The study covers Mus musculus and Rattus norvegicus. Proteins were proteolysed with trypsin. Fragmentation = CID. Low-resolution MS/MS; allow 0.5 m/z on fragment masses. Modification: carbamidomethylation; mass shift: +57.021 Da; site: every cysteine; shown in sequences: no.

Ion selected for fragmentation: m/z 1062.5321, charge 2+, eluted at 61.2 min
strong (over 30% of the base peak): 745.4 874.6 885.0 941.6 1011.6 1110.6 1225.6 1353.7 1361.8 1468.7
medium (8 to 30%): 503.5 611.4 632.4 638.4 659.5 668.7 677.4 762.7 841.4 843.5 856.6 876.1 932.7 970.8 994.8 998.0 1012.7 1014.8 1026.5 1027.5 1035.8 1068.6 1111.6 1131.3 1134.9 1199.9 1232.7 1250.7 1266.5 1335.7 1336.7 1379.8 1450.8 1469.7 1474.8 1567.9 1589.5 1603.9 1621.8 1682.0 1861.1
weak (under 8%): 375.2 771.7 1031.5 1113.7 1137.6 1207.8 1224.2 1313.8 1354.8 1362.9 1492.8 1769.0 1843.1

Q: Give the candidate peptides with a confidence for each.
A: ELLSNVDQDVHELEKEAR (99%)

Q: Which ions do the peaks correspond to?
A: {"1011.6": "y_8", "1110.6": "y_9", "1353.7": "y_11", "1468.7": "y_12", "1225.6": "y_10", "885.0": "y_15(2+)", "745.4": "y_6", "874.6": "y_7", "941.6": "y_16(2+)", "1336.7": "y_11-NH3", "638.4": "b_6-H2O", "503.5": "y_4", "998.0": "y_17(2+)", "1567.9": "y_13", "1250.7": "b_11", "632.4": "y_5", "1621.8": "b_14", "677.4": "y_11(2+)", "856.6": "y_7-H2O", "841.4": "y_14(2+)", "1379.8": "b_12", "1335.7": "y_11-H2O", "1682.0": "y_14", "1474.8": "b_13-H2O", "1232.7": "b_11-H2O", "932.7": "y_16-H2O(2+)", "1012.7": "y_8 isotope", "1111.6": "y_9 isotope", "1450.8": "y_12-H2O", "1603.9": "b_14-H2O", "1469.7": "y_12 isotope", "1769.0": "y_15", "1113.7": "b_10", "1354.8": "y_11 isotope", "375.2": "y_3", "1207.8": "y_10-H2O", "1492.8": "b_13"}

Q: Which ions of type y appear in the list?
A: y3, y4, y5, y6, y7, y8, y9, y10, y11, y12, y13, y14, y15, y16 and y17.

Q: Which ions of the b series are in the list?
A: b10, b11, b12, b13 and b14.